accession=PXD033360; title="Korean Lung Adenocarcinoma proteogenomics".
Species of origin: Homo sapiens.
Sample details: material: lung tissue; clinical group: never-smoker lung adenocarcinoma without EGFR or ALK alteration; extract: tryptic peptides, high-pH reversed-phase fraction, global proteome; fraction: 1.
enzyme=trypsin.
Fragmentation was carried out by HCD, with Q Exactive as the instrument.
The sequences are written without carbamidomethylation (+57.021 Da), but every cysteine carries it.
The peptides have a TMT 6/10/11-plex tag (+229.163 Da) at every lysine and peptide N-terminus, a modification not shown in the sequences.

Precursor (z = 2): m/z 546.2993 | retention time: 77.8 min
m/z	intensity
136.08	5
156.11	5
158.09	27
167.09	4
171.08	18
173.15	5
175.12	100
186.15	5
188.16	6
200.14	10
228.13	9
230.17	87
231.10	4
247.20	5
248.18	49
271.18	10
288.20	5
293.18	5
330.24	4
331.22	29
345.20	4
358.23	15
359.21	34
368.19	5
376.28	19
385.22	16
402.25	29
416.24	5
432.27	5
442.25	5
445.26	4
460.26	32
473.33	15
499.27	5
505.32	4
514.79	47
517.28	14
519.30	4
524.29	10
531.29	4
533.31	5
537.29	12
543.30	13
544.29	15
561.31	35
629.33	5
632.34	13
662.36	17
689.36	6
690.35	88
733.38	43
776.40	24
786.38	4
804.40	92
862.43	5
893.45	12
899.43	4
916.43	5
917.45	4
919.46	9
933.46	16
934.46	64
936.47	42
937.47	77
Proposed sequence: ETTENIR, 0.99
Modifications: only the fixed ones | Molecular formula: C42[13C]4H79N12[15N]O17 | Monoisotopic mass: 1090.5821 Da | Precursor mass error: +1.7 ppm | Explained intensity: 59% | Bonds covered: 6 of 6 | From protein: Polymerase delta-interacting protein 2 (POLDIP2, Q9Y2S7) | Position in protein: 236-242 | Precursor neutral mass: 1090.584 Da
Assignments: 175.12: y1 | 288.20: y2 | 402.25: y3 | 531.29: y4 | 632.34: y5 | 733.38: y6 | 359.21: b1 | 460.26: b2 | 561.31: b3 | 690.35: b4 | 804.40: b5 | 158.09: y1-NH3 | 271.18: y2-NH3 | 385.22: y3-NH3 | 442.25: b2-H2O | 543.30: b3-H2O | 786.38: b5-H2O | 331.22: a1 | 432.27: a2 | 533.31: a3 | 662.36: a4 | 776.40: a5 | 537.29: parent-H2O++ | 200.14: internal-NI-CO | 228.13: internal-NI | 231.10: internal-TE | 230.17: tag ion